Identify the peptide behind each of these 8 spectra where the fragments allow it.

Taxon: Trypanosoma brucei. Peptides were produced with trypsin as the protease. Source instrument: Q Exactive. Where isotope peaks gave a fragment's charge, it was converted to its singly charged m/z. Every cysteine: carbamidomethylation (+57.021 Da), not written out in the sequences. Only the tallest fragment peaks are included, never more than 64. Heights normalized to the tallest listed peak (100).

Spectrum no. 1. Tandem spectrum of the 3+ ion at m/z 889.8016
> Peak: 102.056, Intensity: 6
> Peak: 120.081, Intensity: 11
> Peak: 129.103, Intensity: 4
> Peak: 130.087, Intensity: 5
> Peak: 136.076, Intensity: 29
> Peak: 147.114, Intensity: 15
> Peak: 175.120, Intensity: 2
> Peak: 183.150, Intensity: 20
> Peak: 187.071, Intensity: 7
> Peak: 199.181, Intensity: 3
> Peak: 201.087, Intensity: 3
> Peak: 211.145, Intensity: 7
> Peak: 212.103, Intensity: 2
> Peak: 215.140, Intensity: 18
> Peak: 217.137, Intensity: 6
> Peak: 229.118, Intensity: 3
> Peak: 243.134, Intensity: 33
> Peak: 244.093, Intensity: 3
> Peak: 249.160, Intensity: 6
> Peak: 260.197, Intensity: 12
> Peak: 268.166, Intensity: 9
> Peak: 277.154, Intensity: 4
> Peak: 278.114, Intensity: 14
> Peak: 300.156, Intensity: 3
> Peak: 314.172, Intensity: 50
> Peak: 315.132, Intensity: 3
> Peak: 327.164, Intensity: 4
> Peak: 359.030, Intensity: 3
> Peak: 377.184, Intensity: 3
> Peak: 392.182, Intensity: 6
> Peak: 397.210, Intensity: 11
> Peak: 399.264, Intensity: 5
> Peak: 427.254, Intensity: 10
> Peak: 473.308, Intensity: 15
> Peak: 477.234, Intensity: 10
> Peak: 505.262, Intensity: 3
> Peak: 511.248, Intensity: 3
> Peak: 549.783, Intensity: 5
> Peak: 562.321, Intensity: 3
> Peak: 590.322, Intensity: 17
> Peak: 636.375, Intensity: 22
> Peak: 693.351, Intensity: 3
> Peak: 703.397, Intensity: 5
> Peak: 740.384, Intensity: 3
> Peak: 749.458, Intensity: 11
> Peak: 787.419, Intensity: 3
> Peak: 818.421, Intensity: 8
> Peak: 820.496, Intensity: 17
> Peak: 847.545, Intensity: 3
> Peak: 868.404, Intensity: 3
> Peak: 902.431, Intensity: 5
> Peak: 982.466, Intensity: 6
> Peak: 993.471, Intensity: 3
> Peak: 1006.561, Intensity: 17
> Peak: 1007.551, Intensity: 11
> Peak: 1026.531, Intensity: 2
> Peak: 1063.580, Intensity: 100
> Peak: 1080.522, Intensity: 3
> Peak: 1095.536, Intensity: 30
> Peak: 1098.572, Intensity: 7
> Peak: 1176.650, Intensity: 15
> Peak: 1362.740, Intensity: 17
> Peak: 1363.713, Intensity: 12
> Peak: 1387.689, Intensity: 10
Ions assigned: 102.056 [Imm-E] | 129.103 [y1-18] | 130.087 [y1-17] | 136.076 [Imm-Y] | 147.114 [y1] | 183.150 [internal PI-28] | 187.071 [internal GE] | 201.087 [internal EA] | 211.145 [internal PI] | 212.103 [internal NP] | 215.140 [a2] | 229.118 [internal LD] | 243.134 [b2] | 244.093 [internal GGE] | 249.160 [internal IY-28] | 260.197 [y2] | 268.166 [internal PIG] | 277.154 [internal IY] | 278.114 [internal YN] | 300.156 [internal IGE] | 314.172 [b3] | 315.132 [internal GGEA] | 377.184 [internal YNV] | 392.182 [internal YLD] | 397.210 [internal PIGE] | 399.264 [a4] | 427.254 [b4] | 473.308 [y4] | 477.234 [internal EAIY] | 562.321 [a5] | 590.322 [b5] | 636.375 [y5] | 703.397 [b6] | 749.458 [y6] | 818.421 [b7] | 820.496 [y7] | 1006.561 [y9] | 1063.580 [y10] | 1095.536 [b9] | 1176.650 [y11] | 1362.740 [y13]
Possible peptides:
1. IEAIYLDYNPIGEIGGEALYNVLK: very high
Mass error: -0.5 ppm | Matched intensity: 84% | Order not fixed by the main ion series: I1-E2, Y8-N9, P10-I11, G12-E13, G16-E17, N21-V22

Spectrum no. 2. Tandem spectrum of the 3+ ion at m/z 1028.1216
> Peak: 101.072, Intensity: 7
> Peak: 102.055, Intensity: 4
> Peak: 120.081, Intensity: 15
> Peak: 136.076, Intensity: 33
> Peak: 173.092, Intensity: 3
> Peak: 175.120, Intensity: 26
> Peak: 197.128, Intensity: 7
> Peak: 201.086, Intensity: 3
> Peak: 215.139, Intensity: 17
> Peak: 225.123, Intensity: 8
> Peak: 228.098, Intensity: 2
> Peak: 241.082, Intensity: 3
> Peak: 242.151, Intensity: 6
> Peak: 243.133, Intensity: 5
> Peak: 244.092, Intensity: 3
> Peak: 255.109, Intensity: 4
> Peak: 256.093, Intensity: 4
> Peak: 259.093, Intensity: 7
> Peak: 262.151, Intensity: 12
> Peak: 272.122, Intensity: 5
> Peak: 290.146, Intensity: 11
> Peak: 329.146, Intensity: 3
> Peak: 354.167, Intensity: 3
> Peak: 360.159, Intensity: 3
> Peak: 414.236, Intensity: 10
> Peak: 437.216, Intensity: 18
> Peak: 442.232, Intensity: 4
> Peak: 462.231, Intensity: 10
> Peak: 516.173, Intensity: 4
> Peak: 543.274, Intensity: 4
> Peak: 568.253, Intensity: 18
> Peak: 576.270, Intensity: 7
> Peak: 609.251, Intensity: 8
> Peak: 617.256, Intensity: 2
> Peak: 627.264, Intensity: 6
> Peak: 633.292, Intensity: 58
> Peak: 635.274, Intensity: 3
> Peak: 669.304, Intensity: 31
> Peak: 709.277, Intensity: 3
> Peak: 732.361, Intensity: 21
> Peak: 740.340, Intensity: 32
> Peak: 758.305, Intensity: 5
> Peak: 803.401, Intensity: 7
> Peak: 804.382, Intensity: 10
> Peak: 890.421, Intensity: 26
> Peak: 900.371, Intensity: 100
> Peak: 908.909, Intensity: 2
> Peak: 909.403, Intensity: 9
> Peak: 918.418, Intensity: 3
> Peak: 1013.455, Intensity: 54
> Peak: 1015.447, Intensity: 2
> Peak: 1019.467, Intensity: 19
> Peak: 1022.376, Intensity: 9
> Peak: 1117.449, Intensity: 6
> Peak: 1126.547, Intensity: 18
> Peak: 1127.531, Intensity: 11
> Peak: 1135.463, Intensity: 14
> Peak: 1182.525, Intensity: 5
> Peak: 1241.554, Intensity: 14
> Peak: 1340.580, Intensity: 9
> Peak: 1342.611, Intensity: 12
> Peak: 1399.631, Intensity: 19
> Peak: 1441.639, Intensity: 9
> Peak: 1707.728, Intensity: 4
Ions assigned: 101.072 [Imm-Q] | 102.055 [a1] | 120.081 [Imm-F] | 136.076 [Imm-Y] | 173.092 [internal AT] | 175.120 [y1] | 215.139 [a2] | 225.123 [b2-18] | 241.082 [internal EE-18] | 242.151 [internal IQ] | 243.133 [b2] | 259.093 [internal EE] | 290.146 [y2] | 354.167 [b3-18] | 360.159 [internal MDL] | 437.216 [y3] | 568.253 [y4] | 627.264 [b6-18] | 669.304 [y5] | 740.340 [y6] | 758.305 [b7-18] | 900.371 [y7] | 908.909 [y16-18^2] | 909.403 [y16-17^2] | 1013.455 [y8] | 1022.376 [b9] | 1117.449 [b10-18] | 1126.547 [y9] | 1135.463 [b10] | 1241.554 [y10] | 1342.611 [y11] | 1399.631 [y12]
Possible peptides:
1. ELEEGSMMDLIQGSYGTDLLCATMFDR: very high
Mass error: -0.3 ppm | Matched intensity: 65% | Order not fixed by the main ion series: E1-L2, E3-D9, I11-Y15

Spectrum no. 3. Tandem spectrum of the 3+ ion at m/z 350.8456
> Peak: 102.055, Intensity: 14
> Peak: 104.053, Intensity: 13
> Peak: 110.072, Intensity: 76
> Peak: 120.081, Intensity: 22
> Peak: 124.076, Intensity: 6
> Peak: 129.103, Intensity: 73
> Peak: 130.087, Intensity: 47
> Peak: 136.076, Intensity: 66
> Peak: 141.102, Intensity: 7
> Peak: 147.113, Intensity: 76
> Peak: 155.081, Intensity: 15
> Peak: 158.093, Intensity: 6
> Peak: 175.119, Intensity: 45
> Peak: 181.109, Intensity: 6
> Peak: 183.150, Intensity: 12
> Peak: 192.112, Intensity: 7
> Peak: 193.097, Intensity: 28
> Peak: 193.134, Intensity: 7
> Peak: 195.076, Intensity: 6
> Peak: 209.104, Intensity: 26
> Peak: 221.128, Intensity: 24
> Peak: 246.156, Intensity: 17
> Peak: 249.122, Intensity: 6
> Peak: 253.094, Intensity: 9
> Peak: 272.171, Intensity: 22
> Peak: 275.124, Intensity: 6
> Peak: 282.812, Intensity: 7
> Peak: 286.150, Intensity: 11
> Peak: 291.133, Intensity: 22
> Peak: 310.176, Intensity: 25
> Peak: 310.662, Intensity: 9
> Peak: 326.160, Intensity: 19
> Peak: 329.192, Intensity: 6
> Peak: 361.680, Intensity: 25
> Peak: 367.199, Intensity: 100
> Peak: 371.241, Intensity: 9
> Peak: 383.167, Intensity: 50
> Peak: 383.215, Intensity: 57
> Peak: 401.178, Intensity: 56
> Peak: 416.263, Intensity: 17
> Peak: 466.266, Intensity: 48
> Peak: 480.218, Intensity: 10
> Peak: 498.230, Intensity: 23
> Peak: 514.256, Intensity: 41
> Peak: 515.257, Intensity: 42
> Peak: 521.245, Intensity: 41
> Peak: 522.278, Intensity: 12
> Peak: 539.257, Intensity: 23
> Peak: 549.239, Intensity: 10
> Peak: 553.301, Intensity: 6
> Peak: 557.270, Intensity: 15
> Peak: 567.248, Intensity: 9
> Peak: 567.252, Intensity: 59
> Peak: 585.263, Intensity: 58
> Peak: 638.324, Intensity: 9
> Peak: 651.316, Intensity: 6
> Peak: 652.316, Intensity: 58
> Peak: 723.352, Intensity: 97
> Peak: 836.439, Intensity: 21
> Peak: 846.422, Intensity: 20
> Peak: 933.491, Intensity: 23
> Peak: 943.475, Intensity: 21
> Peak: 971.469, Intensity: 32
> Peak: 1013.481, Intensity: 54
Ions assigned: 102.055 [a1] | 129.103 [y1-18] | 130.087 [y1-17] | 136.076 [Imm-Y] | 147.113 [y1] | 286.150 [b2] | 310.176 [y2] | 367.199 [y3] | 383.167 [b3-18] | 401.178 [b3] | 466.266 [y4] | 480.218 [b4-18] | 498.230 [b4] | 553.301 [y5] | 557.270 [a5] | 567.252 [b5-18] | 585.263 [b5]
Possible peptides:
1. ERDPSVGYK: very high
Mass error: +0.8 ppm | Matched intensity: 41% | Order not fixed by the main ion series: E1-R2

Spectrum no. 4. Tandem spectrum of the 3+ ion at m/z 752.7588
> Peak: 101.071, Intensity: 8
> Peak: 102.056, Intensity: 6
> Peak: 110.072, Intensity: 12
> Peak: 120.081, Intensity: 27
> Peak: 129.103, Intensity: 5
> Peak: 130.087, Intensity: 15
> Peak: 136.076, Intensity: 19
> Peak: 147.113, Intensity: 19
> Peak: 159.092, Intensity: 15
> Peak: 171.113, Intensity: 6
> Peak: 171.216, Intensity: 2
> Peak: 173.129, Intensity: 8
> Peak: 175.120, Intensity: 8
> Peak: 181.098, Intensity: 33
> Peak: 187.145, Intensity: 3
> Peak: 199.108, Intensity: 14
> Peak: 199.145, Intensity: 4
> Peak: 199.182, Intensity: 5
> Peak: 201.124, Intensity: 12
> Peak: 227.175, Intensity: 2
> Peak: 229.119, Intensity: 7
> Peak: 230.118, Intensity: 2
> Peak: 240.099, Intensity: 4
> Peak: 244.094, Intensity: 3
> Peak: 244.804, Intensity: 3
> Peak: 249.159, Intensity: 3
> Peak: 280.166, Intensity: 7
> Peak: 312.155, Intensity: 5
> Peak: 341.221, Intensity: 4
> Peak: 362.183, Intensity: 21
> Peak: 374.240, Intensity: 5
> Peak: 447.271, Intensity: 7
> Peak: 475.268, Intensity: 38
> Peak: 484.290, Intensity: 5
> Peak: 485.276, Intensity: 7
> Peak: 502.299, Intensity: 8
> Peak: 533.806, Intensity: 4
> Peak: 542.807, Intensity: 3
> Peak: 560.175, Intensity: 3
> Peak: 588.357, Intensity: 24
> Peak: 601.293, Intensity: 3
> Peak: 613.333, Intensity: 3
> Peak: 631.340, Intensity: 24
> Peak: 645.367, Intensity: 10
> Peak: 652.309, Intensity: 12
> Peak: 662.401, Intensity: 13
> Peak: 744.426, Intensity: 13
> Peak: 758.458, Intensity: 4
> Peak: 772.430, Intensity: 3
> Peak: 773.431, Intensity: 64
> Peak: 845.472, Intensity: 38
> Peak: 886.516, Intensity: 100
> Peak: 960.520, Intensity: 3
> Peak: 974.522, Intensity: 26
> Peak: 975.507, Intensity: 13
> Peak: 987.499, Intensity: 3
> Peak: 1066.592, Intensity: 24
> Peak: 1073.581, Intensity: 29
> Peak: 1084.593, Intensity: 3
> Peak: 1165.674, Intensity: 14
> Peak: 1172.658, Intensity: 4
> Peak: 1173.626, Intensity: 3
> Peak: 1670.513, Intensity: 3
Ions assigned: 101.071 [Imm-Q] | 102.056 [Imm-E] | 110.072 [Imm-H] | 129.103 [y1-18] | 130.087 [y1-17] | 147.113 [y1] | 171.113 [internal LG] | 173.129 [internal TV-28] | 181.098 [internal PT-18] | 199.108 [internal PT] | 199.145 [internal VV] | 199.182 [internal IL-28] | 201.124 [internal TV] | 227.175 [internal IL] | 229.119 [internal VE] | 362.183 [b3] | 374.240 [y3] | 447.271 [a4] | 475.268 [b4] | 484.290 [y4-18] | 485.276 [y4-17] | 502.299 [y4] | 533.806 [b10-18^2] | 542.807 [b10^2] | 588.357 [b5] | 613.333 [y5-18] | 631.340 [y5] | 645.367 [b6] | 744.426 [y6] | 773.431 [b7] | 845.472 [y7] | 886.516 [b8] | 974.522 [y8] | 1066.592 [b10-18] | 1073.581 [y9] | 1165.674 [b11-18] | 1172.658 [y10]
Possible peptides:
1. (pyro)-QLHILGQLPTVVETLEQQVK: very high
Mass error: +0.9 ppm | Matched intensity: 78% | Order not fixed by the main ion series: Q1-H3, P9-T10, Q18-V19

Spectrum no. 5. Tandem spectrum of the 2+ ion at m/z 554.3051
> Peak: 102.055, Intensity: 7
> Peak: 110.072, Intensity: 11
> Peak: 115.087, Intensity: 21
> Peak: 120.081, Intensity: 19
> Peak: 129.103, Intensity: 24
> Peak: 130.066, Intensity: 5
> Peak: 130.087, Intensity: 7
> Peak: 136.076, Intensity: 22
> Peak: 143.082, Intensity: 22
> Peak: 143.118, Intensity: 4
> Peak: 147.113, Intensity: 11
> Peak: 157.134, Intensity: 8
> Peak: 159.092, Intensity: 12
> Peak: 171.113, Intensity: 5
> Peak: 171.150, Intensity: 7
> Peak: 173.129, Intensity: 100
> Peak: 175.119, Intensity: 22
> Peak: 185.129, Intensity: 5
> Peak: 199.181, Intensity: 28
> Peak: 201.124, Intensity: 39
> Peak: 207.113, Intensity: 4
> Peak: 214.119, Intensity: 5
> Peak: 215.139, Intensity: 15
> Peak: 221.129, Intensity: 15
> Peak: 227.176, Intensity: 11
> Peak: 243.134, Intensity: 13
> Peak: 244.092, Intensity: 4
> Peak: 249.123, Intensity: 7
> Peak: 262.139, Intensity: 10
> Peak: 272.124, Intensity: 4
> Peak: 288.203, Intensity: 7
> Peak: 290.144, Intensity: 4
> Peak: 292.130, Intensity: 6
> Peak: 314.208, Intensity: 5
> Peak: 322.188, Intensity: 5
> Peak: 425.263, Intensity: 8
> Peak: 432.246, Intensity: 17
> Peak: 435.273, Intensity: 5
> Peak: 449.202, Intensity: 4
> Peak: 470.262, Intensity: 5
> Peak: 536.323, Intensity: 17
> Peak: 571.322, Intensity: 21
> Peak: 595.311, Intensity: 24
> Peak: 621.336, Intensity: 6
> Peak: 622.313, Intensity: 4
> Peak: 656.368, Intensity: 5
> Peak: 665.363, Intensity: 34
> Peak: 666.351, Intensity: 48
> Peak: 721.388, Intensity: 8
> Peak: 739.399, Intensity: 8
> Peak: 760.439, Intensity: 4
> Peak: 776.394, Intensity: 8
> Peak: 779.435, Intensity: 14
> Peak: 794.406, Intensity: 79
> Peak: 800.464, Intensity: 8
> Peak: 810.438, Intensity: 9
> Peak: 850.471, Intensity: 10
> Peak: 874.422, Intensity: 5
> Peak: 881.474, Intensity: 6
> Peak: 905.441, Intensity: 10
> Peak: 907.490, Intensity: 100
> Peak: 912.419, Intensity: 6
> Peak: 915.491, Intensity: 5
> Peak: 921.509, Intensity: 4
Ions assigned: 102.055 [Imm-E] | 120.081 [Imm-F] | 173.129 [a2] | 175.119 [y1] | 199.181 [internal II-28] | 201.124 [b2] | 215.139 [internal TL] | 227.176 [internal II] | 243.134 [internal IE] | 314.208 [b3] | 322.188 [y2] | 435.273 [y3] | 536.323 [y4] | 665.363 [y5] | 776.394 [y6-18] | 794.406 [y6] | 907.490 [y7] | 915.491 [b8-18]
Possible peptides:
1. SIIEETLFR: very high
Mass error: -1.4 ppm | Matched intensity: 52% | Order not fixed by the main ion series: S1-I2

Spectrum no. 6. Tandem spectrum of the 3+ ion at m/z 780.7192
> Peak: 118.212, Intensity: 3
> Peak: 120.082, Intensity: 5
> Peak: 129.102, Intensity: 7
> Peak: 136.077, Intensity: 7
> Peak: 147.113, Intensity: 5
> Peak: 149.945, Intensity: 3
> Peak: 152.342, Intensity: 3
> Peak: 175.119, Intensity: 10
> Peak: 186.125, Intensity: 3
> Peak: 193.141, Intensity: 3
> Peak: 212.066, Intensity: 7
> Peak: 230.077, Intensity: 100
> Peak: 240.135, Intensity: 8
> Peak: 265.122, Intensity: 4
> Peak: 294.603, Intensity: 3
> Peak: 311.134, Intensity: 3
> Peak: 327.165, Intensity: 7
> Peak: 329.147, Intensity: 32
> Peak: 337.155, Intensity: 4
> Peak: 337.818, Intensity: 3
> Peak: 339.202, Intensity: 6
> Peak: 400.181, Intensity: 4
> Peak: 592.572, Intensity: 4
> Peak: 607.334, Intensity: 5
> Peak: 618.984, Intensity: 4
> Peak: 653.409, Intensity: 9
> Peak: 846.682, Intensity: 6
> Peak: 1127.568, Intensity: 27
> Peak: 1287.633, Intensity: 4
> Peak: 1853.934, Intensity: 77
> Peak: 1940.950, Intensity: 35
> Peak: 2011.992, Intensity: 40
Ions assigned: 129.102 [y1-18] | 147.113 [y1] | 212.066 [b2-18] | 230.077 [b2] | 240.135 [internal PAA] | 311.134 [b3-18] | 327.165 [internal ASPA] | 329.147 [b3] | 339.202 [internal PAAV] | 400.181 [b4] | 653.409 [y6] | 1853.934 [y18] | 1940.950 [y19] | 2011.992 [y20]
Possible peptides:
1. DNVASPAAVQTTSNSDEPGRPVK: high
Mass error: +0.2 ppm | Matched intensity: 77% | Order not fixed by the main ion series: D1-N2, P6-E17, P18-V22

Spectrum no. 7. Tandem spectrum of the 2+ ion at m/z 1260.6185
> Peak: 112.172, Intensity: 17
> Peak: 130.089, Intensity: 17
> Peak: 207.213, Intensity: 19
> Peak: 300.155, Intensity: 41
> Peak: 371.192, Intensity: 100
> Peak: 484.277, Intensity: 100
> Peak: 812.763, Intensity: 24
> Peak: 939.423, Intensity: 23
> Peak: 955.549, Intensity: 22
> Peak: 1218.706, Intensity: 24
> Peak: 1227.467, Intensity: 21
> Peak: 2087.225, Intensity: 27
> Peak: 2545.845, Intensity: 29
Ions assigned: 300.155 [b3] | 371.192 [b4] | 484.277 [b5] | 939.423 [y7]
Possible peptides:
1. DLAALIGCPVESVQQTLEEYER: low

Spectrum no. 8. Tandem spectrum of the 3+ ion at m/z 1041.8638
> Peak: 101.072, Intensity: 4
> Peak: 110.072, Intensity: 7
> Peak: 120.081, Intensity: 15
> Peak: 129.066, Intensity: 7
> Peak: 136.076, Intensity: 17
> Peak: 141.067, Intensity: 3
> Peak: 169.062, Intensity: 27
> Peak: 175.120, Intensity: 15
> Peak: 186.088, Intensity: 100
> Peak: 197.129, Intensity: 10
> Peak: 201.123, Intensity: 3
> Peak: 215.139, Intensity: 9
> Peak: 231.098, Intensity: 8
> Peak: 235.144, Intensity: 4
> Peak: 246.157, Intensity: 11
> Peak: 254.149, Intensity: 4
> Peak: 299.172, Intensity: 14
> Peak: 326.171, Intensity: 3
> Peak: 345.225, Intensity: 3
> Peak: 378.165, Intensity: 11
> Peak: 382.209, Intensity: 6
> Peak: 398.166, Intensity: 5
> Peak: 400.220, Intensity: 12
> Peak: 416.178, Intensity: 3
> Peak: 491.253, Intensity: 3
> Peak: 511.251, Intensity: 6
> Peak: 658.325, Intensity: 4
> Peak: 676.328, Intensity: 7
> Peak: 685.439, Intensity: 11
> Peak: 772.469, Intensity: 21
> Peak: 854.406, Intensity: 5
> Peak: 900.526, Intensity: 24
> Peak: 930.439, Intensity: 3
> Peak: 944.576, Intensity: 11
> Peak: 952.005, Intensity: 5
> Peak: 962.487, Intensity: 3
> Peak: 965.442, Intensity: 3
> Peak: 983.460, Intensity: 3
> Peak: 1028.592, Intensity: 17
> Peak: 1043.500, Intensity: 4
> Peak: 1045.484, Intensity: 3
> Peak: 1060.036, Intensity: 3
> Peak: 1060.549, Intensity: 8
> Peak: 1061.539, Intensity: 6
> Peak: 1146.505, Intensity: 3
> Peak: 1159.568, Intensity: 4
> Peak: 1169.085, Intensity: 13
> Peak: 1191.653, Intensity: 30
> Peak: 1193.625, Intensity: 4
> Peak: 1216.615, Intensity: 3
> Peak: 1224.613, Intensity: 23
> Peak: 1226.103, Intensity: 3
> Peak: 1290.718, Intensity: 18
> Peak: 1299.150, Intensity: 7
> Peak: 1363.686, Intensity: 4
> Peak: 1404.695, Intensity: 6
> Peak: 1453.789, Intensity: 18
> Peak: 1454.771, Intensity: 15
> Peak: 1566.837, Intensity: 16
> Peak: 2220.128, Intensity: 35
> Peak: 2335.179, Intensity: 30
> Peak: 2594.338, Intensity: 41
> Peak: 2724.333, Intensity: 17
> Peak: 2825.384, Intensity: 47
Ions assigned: 101.072 [Imm-Q] | 110.072 [Imm-H] | 120.081 [Imm-F] | 136.076 [Imm-Y] | 169.062 [b2-17] | 175.120 [y1] | 186.088 [b2] | 197.129 [internal IT-18] | 215.139 [internal IT] | 231.098 [internal TE] | 246.157 [y2] | 299.172 [b3] | 345.225 [y3] | 378.165 [internal TEF] | 382.209 [b4-18] | 400.220 [b4] | 416.178 [internal TDAQ] | 491.253 [internal ITEF] | 511.251 [b5-18] | 658.325 [b6-18] | 676.328 [b6] | 685.439 [y7] | 772.469 [y8] | 900.526 [y9] | 952.005 [y17^2] | 1028.592 [y10] | 1060.036 [y19^2] | 1159.568 [y21-17^2] | 1191.653 [y11] | 1224.613 [y22^2] | 1290.718 [y12] | 1404.695 [y25-17^2] | 1453.789 [y13] | 1566.837 [y14] | 2220.128 [y20] | 2335.179 [y21] | 2724.333 [y24] | 2825.384 [y25]
Possible peptides:
1. GQITEFLDTTDAQHLYVYQQSGGLLVAR: very high
Mass error: +0.7 ppm | Matched intensity: 78% | Order not fixed by the main ion series: G1-Q2, E5-F6, T10-D11, A12-H14, G22-L25